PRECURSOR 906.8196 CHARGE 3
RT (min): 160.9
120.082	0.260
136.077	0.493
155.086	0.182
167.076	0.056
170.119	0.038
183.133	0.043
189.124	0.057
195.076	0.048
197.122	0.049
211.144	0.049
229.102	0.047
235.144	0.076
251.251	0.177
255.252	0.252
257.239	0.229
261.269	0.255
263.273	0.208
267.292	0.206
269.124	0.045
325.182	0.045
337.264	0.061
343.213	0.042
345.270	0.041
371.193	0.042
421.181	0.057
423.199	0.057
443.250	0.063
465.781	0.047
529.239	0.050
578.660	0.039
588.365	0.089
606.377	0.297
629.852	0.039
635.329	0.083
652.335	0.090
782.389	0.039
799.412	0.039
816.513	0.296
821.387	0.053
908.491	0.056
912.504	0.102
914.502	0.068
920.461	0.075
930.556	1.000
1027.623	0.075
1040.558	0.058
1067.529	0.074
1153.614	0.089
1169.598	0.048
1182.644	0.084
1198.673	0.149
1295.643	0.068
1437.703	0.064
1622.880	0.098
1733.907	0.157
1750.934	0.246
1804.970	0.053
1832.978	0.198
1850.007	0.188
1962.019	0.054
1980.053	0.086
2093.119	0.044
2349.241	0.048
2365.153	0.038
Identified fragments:
ion	m/z
y_2	189.12
b_3	606.38
b_5	816.51
b_6	930.56
b_9	1198.67
b_13	1622.88
b_14	1750.93
b_15	1850.01
b_3-H2O	588.37
b_14-NH3	1733.91
b_15-NH3	1832.98
b_16-NH3	1980.05
b_17-NH3	2093.12
b_19-H2O	2349.24
internal-PL	211.14
internal-NPG	269.12
internal-IQE	371.19
F immonium	120.08
Y immonium	136.08
Candidate peptides:
1. (+304.21)-ISTPLNPGNPVNNQVFIQEYVA [90%]
Mods: a TMTpro tag on the N-terminus
Monoisotopic mass: 2717.4349 Da
Mass error: +0.8 ppm
Intensity explained: 51%
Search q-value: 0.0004
Observed mass: 2717.437 Da
Order taken from the database: I1-T3, P4-L5, P7-N9, P10-N13, F16-Y20, V21-A22

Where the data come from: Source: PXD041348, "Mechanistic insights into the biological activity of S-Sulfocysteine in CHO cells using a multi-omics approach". Sample source (organism): Cricetulus griseus. Recorded for this sample: run type: fraction series; strain: CHO-K1 GS; material: cells; extract: tryptic peptides, high pH reversed-phase fraction; fraction: fraction 3. enzyme=trypsin. Data acquired on timsTOF Pro.